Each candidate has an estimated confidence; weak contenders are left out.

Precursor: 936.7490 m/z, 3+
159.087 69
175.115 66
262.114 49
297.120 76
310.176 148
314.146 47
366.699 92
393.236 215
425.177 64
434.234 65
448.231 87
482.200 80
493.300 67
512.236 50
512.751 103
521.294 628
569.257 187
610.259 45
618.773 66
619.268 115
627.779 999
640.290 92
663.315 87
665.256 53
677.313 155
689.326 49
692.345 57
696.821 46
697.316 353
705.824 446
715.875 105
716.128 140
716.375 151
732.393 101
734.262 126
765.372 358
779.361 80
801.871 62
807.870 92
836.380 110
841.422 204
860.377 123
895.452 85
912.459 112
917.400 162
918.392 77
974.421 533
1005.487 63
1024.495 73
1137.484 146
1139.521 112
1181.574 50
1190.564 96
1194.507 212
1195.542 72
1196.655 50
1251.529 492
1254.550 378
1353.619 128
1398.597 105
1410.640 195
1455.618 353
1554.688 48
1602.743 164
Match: RVHQPNYEDDVGFGGYGGYGAGSDYK
Est. probability: 0.99
PTMs: none
Chemical formula: C124H170N34O42
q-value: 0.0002
Species: Arabidopsis thaliana
Measured neutral mass: 2807.225 Da
Residues the ladder does not order: R1-H3, P5-N6, S23-D24, Y25-K26
Identified fragments:
159.087 69 ?
175.115 66 ?
262.114 49 ?
297.120 76 ?
310.176 148 y2
314.146 47 ?
366.699 92 b6++
393.236 215 b3
425.177 64 ?
434.234 65 ?
448.231 87 b7++
482.200 80 ?
493.300 67 a4
512.236 50 y4
512.751 103 b8++
521.294 628 b4
569.257 187 y5
610.259 45 ?
618.773 66 b10-H2O++
619.268 115 b10-NH3++
627.779 999 b10++
640.290 92 y6
663.315 87 ?
665.256 53 ?
677.313 155 b11++
689.326 49 ?
692.345 57 ?
696.821 46 b12-H2O++
697.316 353 y7
705.824 446 b12++
715.875 105 ?
716.128 140 ?
716.375 151 ?
732.393 101 b6
734.262 126 PNYEDD internal
765.372 358 ?
779.361 80 b13++
801.871 62 ?
807.870 92 b14++
836.380 110 b15++
841.422 204 ?
860.377 123 y8
895.452 85 b7
912.459 112 ?
917.400 162 y9
918.392 77 ?
974.421 533 y10
1005.487 63 ?
1024.495 73 b8
1137.484 146 y11
1139.521 112 b9
1181.574 50 ?
1190.564 96 ?
1194.507 212 y12
1195.542 72 ?
1196.655 50 ?
1251.529 492 y13
1254.550 378 b10
1353.619 128 b11
1398.597 105 y14
1410.640 195 b12
1455.618 353 y15
1554.688 48 y16
1602.743 164 ?

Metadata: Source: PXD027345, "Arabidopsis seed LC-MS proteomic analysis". The sample is from Arabidopsis thaliana. Sample details: strain: Columbia-0; material: germinating seeds; genotype: wild type; extract: total protein, chloroform/methanol precipitation, tryptic digest. The proteins were cleaved with trypsin. Setup: Q Exactive HF, HCD.